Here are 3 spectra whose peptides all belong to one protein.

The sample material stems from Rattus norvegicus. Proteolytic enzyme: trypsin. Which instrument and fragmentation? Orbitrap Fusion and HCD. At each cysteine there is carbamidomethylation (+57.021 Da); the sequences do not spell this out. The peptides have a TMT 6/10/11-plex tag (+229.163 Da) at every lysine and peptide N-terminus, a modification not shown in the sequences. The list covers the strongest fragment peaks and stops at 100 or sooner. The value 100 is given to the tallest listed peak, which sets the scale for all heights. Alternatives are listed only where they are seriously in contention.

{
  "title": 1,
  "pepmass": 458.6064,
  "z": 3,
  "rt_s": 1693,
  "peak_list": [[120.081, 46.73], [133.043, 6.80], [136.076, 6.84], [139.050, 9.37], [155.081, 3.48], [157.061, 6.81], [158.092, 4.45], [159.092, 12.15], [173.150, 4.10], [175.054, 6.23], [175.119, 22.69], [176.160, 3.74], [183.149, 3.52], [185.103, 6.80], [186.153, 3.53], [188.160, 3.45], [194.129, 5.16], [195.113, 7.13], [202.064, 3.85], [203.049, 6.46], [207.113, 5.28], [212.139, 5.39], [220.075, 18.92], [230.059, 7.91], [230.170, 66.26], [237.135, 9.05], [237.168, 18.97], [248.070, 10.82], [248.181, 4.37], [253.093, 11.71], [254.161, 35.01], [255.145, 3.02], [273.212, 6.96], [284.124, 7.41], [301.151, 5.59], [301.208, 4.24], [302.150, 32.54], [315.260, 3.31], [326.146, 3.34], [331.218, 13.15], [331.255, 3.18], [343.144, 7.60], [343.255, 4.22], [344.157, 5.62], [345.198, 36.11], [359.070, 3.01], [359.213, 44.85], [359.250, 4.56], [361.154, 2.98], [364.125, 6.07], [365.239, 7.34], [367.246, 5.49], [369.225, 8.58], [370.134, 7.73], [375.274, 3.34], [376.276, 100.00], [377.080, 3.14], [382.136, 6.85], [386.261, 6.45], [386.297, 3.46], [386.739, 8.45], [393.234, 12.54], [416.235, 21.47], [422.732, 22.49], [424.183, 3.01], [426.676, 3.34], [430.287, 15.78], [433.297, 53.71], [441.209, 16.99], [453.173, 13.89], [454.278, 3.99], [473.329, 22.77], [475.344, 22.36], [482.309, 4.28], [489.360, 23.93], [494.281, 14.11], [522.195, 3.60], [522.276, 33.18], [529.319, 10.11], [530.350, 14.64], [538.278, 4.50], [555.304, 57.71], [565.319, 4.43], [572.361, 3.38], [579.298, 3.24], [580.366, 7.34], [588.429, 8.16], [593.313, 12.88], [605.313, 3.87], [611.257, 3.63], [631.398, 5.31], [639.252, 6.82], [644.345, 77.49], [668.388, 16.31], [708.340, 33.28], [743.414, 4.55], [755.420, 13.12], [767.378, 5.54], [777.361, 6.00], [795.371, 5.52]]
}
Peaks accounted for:
  376.276 y1 +K
  473.329 y2 +P
  237.168 y2^2
  530.350 y3 +G
  631.398 y4 +T
  301.208 b1 +A
  416.235 b2 +D
  529.319 b3 +L
  644.345 b4 +D
  743.414 b5 +V
  359.250 y1-NH3
  273.212 a1
  230.170 whole tag
Call: ADLDVTGPK
Conf.: 99%

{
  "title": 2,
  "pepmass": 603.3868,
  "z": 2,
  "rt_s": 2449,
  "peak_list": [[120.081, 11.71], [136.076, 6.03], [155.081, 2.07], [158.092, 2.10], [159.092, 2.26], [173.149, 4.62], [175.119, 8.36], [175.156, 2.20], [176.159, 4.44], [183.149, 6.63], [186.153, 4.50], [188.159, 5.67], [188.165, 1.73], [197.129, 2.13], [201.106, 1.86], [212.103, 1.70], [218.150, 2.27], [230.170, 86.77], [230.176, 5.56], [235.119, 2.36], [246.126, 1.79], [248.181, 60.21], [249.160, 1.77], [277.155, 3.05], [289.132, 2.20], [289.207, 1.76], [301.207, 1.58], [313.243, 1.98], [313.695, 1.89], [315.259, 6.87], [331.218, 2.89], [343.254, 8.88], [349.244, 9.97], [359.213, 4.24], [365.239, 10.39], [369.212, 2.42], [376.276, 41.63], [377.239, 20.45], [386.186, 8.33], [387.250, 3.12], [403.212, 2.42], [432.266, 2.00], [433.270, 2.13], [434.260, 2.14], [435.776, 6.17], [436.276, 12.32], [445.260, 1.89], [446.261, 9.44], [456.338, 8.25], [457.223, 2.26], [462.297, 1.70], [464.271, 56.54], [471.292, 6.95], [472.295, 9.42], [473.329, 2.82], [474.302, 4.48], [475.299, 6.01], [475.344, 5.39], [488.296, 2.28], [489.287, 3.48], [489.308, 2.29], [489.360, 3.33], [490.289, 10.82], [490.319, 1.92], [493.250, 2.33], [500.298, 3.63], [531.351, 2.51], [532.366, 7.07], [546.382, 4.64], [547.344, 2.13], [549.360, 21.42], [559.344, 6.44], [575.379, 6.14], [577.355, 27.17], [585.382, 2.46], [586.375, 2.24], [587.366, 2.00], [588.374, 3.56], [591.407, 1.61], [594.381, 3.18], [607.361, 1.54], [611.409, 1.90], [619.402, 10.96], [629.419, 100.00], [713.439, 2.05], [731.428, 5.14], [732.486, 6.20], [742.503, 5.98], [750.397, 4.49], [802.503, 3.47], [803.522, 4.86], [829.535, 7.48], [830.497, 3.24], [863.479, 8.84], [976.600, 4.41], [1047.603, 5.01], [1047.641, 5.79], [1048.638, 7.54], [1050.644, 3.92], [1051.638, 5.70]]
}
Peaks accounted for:
  376.276 y1 +K
  475.344 y2 +V
  532.366 y3 +G
  629.419 y4 +P
  742.503 y5 +I
  829.535 y6 +S
  377.239 b1 +F
  464.271 b2 +S
  577.355 b3 +I
  731.428 b5 +PG
  830.497 b6 +V
  611.409 y4-H2O
  446.261 b2-H2O
  559.344 b3-H2O
  349.244 a1
  436.276 a2
  549.360 a3
  802.503 a6
  594.381 precursor-H2O^2
  155.081 internal PG
  120.081 Imm-F
  230.170 whole tag
Call: FSIPGVK
Conf.: 99%

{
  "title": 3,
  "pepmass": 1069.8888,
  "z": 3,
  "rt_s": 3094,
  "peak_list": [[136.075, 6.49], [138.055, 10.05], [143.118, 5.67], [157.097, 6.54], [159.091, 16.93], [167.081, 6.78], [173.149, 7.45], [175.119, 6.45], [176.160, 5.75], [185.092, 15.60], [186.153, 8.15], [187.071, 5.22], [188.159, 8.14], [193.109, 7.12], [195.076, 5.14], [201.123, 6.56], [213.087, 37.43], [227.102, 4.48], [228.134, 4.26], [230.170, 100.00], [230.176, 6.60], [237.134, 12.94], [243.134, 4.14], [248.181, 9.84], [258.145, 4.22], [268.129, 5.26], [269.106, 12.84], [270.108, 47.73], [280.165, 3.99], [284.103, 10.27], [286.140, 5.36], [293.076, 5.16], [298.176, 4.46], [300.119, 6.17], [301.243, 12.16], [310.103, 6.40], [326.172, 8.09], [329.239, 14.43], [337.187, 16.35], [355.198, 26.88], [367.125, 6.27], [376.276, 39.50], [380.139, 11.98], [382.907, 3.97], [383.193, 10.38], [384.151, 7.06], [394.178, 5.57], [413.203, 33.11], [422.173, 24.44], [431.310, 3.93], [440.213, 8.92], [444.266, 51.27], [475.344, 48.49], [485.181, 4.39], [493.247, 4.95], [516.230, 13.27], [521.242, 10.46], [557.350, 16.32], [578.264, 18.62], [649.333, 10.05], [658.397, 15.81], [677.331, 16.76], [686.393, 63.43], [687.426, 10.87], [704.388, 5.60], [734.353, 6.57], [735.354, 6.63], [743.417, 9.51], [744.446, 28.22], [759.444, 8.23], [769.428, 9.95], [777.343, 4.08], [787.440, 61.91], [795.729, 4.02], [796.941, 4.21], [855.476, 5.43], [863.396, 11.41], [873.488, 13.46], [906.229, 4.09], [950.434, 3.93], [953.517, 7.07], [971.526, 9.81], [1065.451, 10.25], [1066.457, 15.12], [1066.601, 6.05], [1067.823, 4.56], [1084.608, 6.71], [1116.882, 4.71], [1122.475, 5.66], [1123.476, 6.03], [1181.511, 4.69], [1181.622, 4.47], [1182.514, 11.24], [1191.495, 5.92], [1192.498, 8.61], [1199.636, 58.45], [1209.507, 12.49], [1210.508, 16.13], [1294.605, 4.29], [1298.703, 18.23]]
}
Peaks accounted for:
  376.276 y1 +K
  475.344 y2 +V
  687.426 y4 +PD
  744.446 y5 +G
  873.488 y6 +E
  329.239 b1 +V
  444.266 b2 +D
  557.350 b3 +L
  686.393 b4 +E
  787.440 b5 +T
  971.526 b7 +PS
  1084.608 b8 +L
  1199.636 b9 +D
  1298.703 b10 +V
  855.476 y6-H2O
  704.388 y11-H2O^2
  769.428 b5-H2O
  953.517 b7-H2O
  1066.601 b8-H2O
  1181.622 b9-H2O
  301.243 a1
  658.397 a4
  759.444 a5
  268.129 internal TPS-H2O
  270.108 internal GPD
  280.165 internal PSL-H2O
  286.140 internal TPS
  298.176 internal PSL
  300.119 internal SPD
  326.172 internal PDI
  413.203 internal PSLD
  440.213 internal PDIN
  485.181 internal HMES
  649.333 internal PSLDVH
  230.170 whole tag
Call: VDLETPSLDVHMESPDINIEGPDVK
Conf.: 99%

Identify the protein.
AHNAK nucleoprotein (Ahnak, A0ABK0LFP9).